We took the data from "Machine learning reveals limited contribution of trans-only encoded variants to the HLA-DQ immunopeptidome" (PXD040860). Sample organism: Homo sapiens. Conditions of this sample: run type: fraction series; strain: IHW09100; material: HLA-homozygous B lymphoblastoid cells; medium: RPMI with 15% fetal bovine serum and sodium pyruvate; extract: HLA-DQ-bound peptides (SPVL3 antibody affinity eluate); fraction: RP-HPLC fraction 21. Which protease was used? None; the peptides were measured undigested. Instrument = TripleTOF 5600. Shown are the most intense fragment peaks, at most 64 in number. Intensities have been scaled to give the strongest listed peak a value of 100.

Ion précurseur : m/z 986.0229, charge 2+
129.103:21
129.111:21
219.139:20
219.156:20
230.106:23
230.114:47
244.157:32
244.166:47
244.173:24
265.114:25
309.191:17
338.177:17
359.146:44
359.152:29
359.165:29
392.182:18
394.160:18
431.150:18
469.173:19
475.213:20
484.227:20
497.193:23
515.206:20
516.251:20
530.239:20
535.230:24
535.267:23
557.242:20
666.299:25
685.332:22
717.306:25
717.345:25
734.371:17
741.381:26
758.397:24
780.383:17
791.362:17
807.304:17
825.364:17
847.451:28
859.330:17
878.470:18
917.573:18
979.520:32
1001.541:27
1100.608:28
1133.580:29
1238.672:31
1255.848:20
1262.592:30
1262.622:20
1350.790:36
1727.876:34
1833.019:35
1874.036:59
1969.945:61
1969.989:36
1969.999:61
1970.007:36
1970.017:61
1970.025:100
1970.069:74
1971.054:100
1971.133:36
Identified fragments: y1-H2O at 129.103, b2 at 230.114, y2 at 244.166, b3 at 359.152, b6-NH3 at 717.345, b6 at 734.371, y8 at 1001.541, y9 at 1100.608, b10 at 1262.592, b14 at 1727.876, precursor at 1971.054
First choice: TQEYVLHVYEHLSKPK
Est. probability: 99%
Modified residues: none
Precursor mass error: +2.6 ppm
Share of listed intensity explained: 21%
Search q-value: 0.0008
Protein match: SLAM family member 7 (SLAMF7, Q9NQ25)
Protein positions: 117-132
Organism: Homo sapiens
Neutral mass: 1970.031 Da
Order not fixed by the main ion series: T1-Q2, Y4-L6, Y9-E10, H11-K14, P15-K16